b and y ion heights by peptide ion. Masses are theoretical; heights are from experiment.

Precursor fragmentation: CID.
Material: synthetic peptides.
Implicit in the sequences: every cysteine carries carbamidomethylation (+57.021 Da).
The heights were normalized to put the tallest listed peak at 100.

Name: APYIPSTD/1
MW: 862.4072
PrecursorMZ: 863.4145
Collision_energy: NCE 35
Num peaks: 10
322.124 1 y3+
332.160 10 b3+
419.177 100 y4+
445.245 37 b4+
532.261 15 y5+
542.297 4 b5+
629.329 6 b6+
695.325 3 y6+
730.377 15 b7+
792.377 3 y7+

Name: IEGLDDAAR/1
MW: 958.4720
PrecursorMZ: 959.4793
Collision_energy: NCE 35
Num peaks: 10
317.193 26 y3+
432.220 39 y4+
528.266 2 b5+
547.247 3 y5+
643.293 2 b6+
660.331 1 y6+
714.330 2 b7+
717.353 100 y7+
785.368 2 b8+
846.395 2 y8+

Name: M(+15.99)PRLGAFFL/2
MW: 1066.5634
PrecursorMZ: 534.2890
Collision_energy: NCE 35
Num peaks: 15
245.095 1 b2+
279.170 17 y2+
395.207 11 b7++
401.197 2 b3+
426.239 6 y3+
460.771 3 y8++
468.742 100 b8++
497.276 2 y4+
514.281 3 b4+
571.302 3 b5+
642.339 9 b6+
667.381 1 y6+
789.408 41 b7+
823.482 2 y7+
936.476 11 b8+

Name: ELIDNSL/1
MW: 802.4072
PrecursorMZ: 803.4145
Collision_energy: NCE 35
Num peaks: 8
333.177 5 y3+
356.218 6 b3+
448.204 26 y4+
471.245 19 b4+
561.288 35 y5+
585.288 44 b5+
672.320 100 b6+
674.372 4 y6+

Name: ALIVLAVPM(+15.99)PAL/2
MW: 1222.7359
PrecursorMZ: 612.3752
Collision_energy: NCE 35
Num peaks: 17
298.213 4 b3+
300.192 7 y3+
397.281 6 b4+
447.227 2 y4+
510.365 19 b5+
544.280 52 y5+
581.402 100 b6+
643.348 87 y6+
680.471 44 b7+
714.385 11 y7+
777.523 2 b8+
827.470 7 y8+
924.559 9 b9+
926.538 4 y9+
1021.611 1 b10+
1039.622 1 y10+
1092.649 1 b11+

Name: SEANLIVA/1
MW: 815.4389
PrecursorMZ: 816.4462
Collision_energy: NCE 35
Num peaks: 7
288.119 1 b3+
515.246 22 b5+
529.334 2 y5+
600.372 14 y6+
628.330 100 b6+
727.398 94 b7+
729.414 6 y7+